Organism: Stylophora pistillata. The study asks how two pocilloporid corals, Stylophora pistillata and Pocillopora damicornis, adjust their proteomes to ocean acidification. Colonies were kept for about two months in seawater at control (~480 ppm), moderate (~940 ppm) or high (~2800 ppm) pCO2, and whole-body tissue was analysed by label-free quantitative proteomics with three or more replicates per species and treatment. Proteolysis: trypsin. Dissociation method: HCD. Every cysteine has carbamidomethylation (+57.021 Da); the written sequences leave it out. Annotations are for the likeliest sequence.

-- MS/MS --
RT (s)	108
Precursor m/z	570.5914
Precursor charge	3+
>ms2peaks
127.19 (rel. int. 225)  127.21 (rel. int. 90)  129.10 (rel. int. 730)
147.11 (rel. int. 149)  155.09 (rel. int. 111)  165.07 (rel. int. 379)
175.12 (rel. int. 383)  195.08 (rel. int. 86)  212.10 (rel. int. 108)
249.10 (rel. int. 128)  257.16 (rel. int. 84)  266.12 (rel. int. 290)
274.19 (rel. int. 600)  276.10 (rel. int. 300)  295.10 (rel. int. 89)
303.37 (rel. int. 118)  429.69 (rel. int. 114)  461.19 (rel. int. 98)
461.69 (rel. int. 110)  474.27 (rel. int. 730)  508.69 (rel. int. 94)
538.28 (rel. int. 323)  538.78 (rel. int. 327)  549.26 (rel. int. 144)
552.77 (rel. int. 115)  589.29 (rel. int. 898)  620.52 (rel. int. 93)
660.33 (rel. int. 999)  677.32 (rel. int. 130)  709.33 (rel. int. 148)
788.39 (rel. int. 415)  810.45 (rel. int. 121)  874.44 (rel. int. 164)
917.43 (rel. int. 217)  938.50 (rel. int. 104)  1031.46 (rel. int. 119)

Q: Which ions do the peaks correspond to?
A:
* 175.12 = y1+ +R
* 274.19 = y2+ +V
* 474.27 = y4+ +AE
* 589.29 = y5+ +D
* 660.33 = y6+ +A
* 788.39 = y7+ +Q
* 917.43 = y8+ +E
* 276.10 = b2+ +M[Oxidation]Q
* 461.69 = b7++
* 257.16 = y2-NH3+
* 709.33 = y12-NH3++
* 212.10 = b2-CH4SO+
* 549.26 = precursor-CH4SO+++

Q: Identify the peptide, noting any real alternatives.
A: M[Oxidation]QQM[Oxidation]KNEQADAEVR
Probability: 99%

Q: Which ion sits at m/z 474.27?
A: m/z 474.27 is labelled y4+, which refers to the last 4 residues (AEVR), charge 1+.

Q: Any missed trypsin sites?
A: 1; cleavage was missed after K5.